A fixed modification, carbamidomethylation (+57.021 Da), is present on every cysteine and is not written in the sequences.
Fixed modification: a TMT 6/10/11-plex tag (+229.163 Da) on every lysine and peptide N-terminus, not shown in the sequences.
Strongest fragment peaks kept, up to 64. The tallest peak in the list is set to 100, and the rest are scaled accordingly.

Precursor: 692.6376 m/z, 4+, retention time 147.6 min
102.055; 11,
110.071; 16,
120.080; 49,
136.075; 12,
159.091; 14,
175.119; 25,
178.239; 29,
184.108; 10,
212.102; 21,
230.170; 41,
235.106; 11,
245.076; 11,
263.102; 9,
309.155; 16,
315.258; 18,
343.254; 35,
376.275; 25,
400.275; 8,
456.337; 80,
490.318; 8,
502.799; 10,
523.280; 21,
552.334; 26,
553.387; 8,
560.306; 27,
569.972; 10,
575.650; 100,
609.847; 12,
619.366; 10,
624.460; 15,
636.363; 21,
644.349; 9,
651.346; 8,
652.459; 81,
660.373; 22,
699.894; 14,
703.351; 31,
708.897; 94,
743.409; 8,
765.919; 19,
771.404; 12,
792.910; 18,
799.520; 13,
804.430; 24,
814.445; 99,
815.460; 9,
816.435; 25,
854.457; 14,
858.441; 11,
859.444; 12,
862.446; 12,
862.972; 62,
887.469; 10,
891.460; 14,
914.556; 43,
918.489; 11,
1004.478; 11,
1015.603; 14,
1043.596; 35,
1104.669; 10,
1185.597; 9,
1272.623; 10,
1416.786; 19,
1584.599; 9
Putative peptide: ILPVFDEPPNPTDVEETLKR
Estimated probability: 99%
Mods: only the fixed ones; Molecular formula: C120[13C]8H205N27[15N]2O38; Error: +0.1 ppm; Intensity explained: 70%; Cleavages seen: 15 of 19; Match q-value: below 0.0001; Protein match: Tropomodulin 3 (TMOD3, A0ABI7ZNA3); Protein positions: 173-192; Observed mass: 2766.521 Da; Residues the ladder does not order: E15-K19
Assignments: 102.055 = Imm-E, 120.080 = Imm-F, 175.119 = y1, 184.108 = internal PN-CO, 212.102 = internal PN, 230.170 = cleaved tag, 235.106 = internal FD-CO, 245.076 = internal DE, 263.102 = internal FD, 309.155 = internal PPN, 315.258 = a1, 343.254 = b1, 456.337 = b2, 502.799 = y6 2+, 552.334 = y7 2+, 553.387 = b3, 575.650 = y13 3+, 609.847 = y8 2+, 624.460 = a4, 652.459 = b4, 660.373 = y9 2+, 699.894 = y10-H2O 2+, 708.897 = y10 2+, 765.919 = y11 2+, 771.404 = y18 3+, 799.520 = b5, 814.445 = y12 2+, 854.457 = y13-NH3 2+, 862.972 = y13 2+, 914.556 = b6, 918.489 = y14-H2O 2+, 1015.603 = a7, 1043.596 = b7, 1416.786 = y10

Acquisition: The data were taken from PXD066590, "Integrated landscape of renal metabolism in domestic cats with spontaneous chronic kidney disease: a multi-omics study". Derived from Felis catus. Conditions of this sample: material: kidney cortex. Digestion enzyme: trypsin. These spectra were measured on Orbitrap Fusion Lumos.